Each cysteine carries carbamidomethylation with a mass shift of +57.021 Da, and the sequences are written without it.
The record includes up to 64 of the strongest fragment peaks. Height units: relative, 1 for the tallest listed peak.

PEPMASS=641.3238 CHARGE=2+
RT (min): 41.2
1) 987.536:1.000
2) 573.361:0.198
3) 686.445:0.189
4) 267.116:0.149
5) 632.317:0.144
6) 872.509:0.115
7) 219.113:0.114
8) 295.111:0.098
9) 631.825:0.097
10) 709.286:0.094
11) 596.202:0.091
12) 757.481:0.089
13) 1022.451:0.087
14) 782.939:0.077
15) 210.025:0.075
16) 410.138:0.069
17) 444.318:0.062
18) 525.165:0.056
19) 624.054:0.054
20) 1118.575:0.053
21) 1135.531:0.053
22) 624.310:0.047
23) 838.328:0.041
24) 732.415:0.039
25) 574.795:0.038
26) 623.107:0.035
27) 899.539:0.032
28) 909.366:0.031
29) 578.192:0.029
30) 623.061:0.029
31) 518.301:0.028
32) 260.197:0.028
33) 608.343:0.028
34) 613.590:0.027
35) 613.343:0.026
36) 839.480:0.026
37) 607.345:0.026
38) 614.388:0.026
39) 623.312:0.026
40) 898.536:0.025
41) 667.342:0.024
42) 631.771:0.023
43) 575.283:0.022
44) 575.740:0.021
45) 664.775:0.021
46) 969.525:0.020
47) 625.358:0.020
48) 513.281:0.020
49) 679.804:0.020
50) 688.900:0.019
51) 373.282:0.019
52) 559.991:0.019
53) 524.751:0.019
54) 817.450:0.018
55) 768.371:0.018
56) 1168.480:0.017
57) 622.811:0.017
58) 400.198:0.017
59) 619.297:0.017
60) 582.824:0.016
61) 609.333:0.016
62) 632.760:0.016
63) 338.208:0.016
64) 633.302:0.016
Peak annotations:
y2 260.20
y3 373.28
y4 444.32
y5 573.36
y6 686.45
y7 757.48
y8 872.51
y9 987.54
y10 1118.58
b2 295.11
b3 410.14
b4 525.17
b5 596.20
b6 709.29
b7 838.33
b8 909.37
b9 1022.45
b10 1135.53
y9-H2O 969.53
b5-H2O 578.19
a2 267.12
precursor-H2O++ 632.32
Leading candidate: YMDDAIEAIIK (confidence 99%)
Theoretical neutral mass: 1280.6322 Da; Matched intensity: 68%; Bond coverage: 10 of 10; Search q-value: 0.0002; Organism: Staphylococcus aureus; Measured neutral mass: 1280.633 Da; Cleavage: one end was not made by the enzyme; Stretches of unproven order: none

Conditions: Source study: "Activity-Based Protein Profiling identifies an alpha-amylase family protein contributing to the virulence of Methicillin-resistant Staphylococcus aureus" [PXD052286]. Source organism: Staphylococcus aureus. Cleavage enzyme: trypsin. Instrument: LTQ Orbitrap; fragmentation: CID.